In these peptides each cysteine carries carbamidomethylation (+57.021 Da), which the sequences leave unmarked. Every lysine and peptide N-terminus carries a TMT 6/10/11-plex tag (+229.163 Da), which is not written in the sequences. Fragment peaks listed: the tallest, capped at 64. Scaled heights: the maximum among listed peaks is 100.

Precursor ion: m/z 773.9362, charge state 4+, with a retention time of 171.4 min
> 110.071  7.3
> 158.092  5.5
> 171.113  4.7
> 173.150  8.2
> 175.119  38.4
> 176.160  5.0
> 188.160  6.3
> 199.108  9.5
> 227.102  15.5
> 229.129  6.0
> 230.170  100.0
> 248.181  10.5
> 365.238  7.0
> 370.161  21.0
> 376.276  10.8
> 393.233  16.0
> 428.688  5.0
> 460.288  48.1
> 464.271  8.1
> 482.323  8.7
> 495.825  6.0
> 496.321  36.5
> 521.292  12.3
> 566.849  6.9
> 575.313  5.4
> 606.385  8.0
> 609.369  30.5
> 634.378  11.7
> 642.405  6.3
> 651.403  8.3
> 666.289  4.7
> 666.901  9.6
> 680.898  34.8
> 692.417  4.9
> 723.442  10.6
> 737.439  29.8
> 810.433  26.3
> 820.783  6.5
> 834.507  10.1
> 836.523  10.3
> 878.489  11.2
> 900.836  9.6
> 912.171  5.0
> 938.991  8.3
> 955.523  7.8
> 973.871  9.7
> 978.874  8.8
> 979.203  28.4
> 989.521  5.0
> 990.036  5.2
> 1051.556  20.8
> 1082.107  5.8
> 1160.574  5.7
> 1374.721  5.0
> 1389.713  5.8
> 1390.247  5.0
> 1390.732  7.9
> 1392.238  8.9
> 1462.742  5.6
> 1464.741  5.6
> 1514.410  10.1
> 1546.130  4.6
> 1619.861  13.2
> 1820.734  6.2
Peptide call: YAGLKPEE[+14.0157]LPTCESLKDTIAR
Confidence: 0.80
Could also be: YAGLKPE[+14.0157]ELPTCESLKDTIAR [0.05]
Protein match: Phosphoglycerate mutase 2 (Pgam2, O70250)
Peak assignments (top candidate):
> 110.071  7.3 [unknown]
> 158.092  5.5 [y1-17]
> 171.113  4.7 [GL internal]
> 173.150  8.2 [unknown]
> 175.119  38.4 [y1]
> 176.160  5.0 [unknown]
> 188.160  6.3 [unknown]
> 199.108  9.5 [PT internal]
> 227.102  15.5 [PE internal]
> 229.129  6.0 [y2-17]
> 230.170  100.0 [intact tag]
> 248.181  10.5 [unknown]
> 365.238  7.0 [a1]
> 370.161  21.0 [PEE[+14.0157] internal]
> 376.276  10.8 [unknown]
> 393.233  16.0 [b1]
> 428.688  5.0 [unknown]
> 460.288  48.1 [y4]
> 464.271  8.1 [b2]
> 482.323  8.7 [unknown]
> 495.825  6.0 [unknown]
> 496.321  36.5 [b5(2+)]
> 521.292  12.3 [b3]
> 566.849  6.9 [y8(2+)]
> 575.313  5.4 [y5]
> 606.385  8.0 [a4]
> 609.369  30.5 [b7(2+)]
> 634.378  11.7 [b4]
> 642.405  6.3 [unknown]
> 651.403  8.3 [unknown]
> 666.289  4.7 [unknown]
> 666.901  9.6 [unknown]
> 680.898  34.8 [b8(2+)]
> 692.417  4.9 [unknown]
> 723.442  10.6 [unknown]
> 737.439  29.8 [b9(2+)]
> 810.433  26.3 [y12(2+)]
> 820.783  6.5 [unknown]
> 834.507  10.1 [unknown]
> 836.523  10.3 [unknown]
> 878.489  11.2 [b17(3+)]
> 900.836  9.6 [y20(3+)]
> 912.171  5.0 [b18(3+)]
> 938.991  8.3 [unknown]
> 955.523  7.8 [unknown]
> 973.871  9.7 [unknown]
> 978.874  8.8 [unknown]
> 979.203  28.4 [unknown]
> 989.521  5.0 [unknown]
> 990.036  5.2 [unknown]
> 1051.556  20.8 [y16(2+)]
> 1082.107  5.8 [unknown]
> 1160.574  5.7 [unknown]
> 1374.721  5.0 [unknown]
> 1389.713  5.8 [unknown]
> 1390.247  5.0 [unknown]
> 1390.732  7.9 [unknown]
> 1392.238  8.9 [unknown]
> 1462.742  5.6 [unknown]
> 1464.741  5.6 [unknown]
> 1514.410  10.1 [unknown]
> 1546.130  4.6 [unknown]
> 1619.861  13.2 [y12]
> 1820.734  6.2 [unknown]

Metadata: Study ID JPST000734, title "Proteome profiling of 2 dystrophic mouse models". Sample source (organism): Mus musculus. Conditions of this sample: strain: C57BL/6 background; material: tibialis anterior muscle; health: mixed: healthy and Duchenne muscular dystrophy models; time: 16 weeks of age; multiplexed genotypes: wild type, mdx, mdx52 (3 mice each). Protease for the digest: trypsin. The instrument was Q Exactive, and the fragmentation method was HCD.